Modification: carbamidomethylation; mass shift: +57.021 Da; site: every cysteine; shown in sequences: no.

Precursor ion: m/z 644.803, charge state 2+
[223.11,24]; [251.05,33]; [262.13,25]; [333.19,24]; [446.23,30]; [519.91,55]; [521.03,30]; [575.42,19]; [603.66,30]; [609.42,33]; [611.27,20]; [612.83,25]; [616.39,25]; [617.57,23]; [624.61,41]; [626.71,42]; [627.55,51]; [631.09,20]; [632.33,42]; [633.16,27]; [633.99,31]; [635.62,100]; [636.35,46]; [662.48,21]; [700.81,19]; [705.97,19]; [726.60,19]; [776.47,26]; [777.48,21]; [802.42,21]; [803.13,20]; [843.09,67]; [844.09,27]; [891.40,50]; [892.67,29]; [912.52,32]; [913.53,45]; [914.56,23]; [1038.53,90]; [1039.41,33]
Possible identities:
1. SYFDNSELASR	0.99
PTMs: none; Molecular formula: C55H81N15O21; Theoretical neutral mass: 1287.5731 Da; Matched intensity: 39%; Bonds covered: 8 of 10; Neutral mass: 1287.591 Da
What each peak is: y2 at 262.13, y3 at 333.19, y4 at 446.23, y5 at 575.42, y6 at 662.48, y7 at 776.47, y8 at 891.40, y9 at 1038.53, y9++ at 519.91, b2 at 251.05, a2 at 223.11, precursor-H2O++ at 635.62, y9 13C at 1039.41

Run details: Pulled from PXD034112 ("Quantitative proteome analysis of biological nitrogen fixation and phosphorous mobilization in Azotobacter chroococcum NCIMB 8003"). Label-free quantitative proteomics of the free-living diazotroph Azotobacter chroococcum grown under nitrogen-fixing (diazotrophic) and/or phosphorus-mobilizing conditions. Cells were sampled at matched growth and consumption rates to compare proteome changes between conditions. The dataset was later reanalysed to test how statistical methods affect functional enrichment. The sample: organism: Azotobacter chroococcum; strain: NCIMB 8003; material: cells. Digest: trypsin. MS/MS on Orbitrap Fusion, fragmentation by CID. Fragment tolerance: 0.5 m/z.